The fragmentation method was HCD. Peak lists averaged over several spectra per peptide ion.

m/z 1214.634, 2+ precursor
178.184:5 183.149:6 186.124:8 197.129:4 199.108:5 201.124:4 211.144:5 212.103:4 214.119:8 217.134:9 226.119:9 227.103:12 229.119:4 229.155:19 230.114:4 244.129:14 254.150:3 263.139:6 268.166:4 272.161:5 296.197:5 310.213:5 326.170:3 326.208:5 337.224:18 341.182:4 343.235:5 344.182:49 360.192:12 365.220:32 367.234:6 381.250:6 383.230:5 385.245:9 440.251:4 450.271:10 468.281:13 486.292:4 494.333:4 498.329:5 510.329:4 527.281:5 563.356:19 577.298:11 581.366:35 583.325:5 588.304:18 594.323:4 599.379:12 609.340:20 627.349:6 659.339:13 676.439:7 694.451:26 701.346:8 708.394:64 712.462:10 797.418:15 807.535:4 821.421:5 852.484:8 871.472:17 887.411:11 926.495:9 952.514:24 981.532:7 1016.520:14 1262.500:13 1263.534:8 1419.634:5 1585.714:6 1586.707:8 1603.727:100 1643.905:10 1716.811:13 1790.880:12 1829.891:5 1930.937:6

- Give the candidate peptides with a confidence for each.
    LSLALTLIPSGVNFDADENDPVK 99%

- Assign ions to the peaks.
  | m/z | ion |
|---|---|
| 1603.727 | y15+ |
| 581.366 | b6-H2O+ |
| 694.451 | b7-H2O+ |
| 229.155 | y2-NH3+ |
| 244.129 | internal SGV |
| 1716.811 | y16+ |
| 599.379 | b6+ |
| 887.411 | y8+ |
| 712.462 | b7+ |
| 226.119 | internal SGV-H2O |
| 385.245 | b4+ |
| 701.346 | y6+ |
| 1586.707 | y15-NH3+ |
| 367.234 | b4-H2O+ |
| 1930.937 | y18+ |
| 1585.714 | y15-H2O+ |
| 1829.891 | y17+ |
| 343.235 | y3+ |
| 1419.634 | y13+ |
| 272.161 | internal SLA |
| 498.329 | b5+ |
| 326.208 | y3-NH3+ |
| 296.197 | b3-H2O+ |
| 440.251 | y4-H2O+ |
| 807.535 | b8-H2O+ |
| 341.182 | internal PSGV |
| 201.124 | b2+ |
| 254.150 | internal SLA-H2O |

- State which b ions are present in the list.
  b2, b4, b5, b6 and b7.

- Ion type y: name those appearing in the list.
  y3, y6, y8, y13, y15, y16, y17 and y18.